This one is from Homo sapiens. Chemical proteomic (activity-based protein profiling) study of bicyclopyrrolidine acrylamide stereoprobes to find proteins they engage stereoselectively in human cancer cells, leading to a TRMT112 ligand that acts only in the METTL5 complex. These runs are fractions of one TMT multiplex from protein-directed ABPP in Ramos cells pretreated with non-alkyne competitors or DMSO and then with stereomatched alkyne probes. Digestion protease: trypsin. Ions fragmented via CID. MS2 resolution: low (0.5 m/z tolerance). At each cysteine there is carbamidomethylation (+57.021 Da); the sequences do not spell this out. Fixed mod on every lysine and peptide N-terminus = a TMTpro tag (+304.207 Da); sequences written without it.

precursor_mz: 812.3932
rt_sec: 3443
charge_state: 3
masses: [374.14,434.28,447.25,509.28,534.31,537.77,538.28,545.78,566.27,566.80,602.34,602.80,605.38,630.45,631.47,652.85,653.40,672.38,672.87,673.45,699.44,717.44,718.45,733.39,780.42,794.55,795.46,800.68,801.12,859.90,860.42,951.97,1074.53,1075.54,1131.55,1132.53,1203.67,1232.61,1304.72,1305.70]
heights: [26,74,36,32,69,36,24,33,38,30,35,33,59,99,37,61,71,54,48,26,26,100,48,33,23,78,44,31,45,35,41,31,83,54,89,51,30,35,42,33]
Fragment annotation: b1 434.28; y5 447.25; y6 534.31; y12++ 537.77; y13++ 566.27; y7 605.38; b3 630.45; b3 isotope 631.47; b4-H2O 699.44; b4 717.44; b4 isotope 718.45; y9 733.39; b12++ 794.55; y18++ 859.90; y12 1074.53; y12 isotope 1075.54; y13 1131.55; y13 isotope 1132.53; b8 1203.67; y14 1232.61; b9 1304.72; b9 isotope 1305.70
Top candidate: EPVSPM(+15.99)ELTGPEDGAASSGAGR, confident, 99%
Mods: oxidation on M6 | Elemental formula: C94[13C]7H164N26[15N]2O39S | Intensity explained: 63% | Bond coverage: 11 of 21 | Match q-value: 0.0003 | Protein match: Lysine-specific demethylase 4B (KDM4B, O94953) | Residues: 563-584 | Measured neutral mass: 2434.158 Da | Order taken from the database: P2-V3, P5-L8, P11-E12, G14-A15, S18-R22